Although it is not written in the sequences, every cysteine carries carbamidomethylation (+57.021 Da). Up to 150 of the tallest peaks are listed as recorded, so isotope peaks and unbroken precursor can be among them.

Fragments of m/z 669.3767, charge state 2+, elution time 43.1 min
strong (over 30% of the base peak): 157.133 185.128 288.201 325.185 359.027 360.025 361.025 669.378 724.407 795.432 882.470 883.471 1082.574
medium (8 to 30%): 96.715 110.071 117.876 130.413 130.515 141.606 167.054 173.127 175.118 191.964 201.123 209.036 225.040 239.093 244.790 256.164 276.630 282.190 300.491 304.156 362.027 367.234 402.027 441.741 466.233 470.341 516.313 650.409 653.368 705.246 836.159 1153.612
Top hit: LAASLSAAHVEIR
P(correct): 99%
Other contenders: none found
PTMs: none
Molecular formula: C58H100N18O18
Theoretical neutral mass: 1336.7463 Da
Mass error: -5.6 ppm
Matched intensity: 56%
Bonds covered: 9 of 12
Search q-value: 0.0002
From protein: Gamma-glutamyl phosphate reductase (proA, A0A0K2GFW8)
Protein's organism: Nitrospira moscoviensis
Precursor neutral mass: 1336.739 Da
Order not fixed by the main ion series: L1-A2, S4-L5, V10-E11
Peaks accounted for: 175.118 (y1 +R) | 288.201 (y2 +I) | 516.313 (y4 +VE) | 653.368 (y5 +H) | 724.407 (y6 +A) | 795.432 (y7 +A) | 882.470 (y8 +S) | 441.741 (y8++) | 1082.574 (y10 +SL) | 1153.612 (y11 +A) | 185.128 (b2 +LA) | 256.164 (b3 +A) | 325.185 (b4-H2O) | 157.133 (a2) | 669.378 (parent++) | 173.127 (int. SL-CO) | 201.123 (int. SL) | 110.071 (immonium H) | 883.471 (y8 13C)

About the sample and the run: Sample from Nitrospira moscoviensis. Experimental condition: run type: fraction series; strain: M-1; genome: NZ_CP011801.1; material: cells; medium: NOB mineral salts medium with nitrite; setting: membrane bioreactor, steady state; extract: soluble protein fraction, high pH reversed-phase fractionated; fraction: high pH fraction 5. enzyme=trypsin. Acquired on Q Exactive.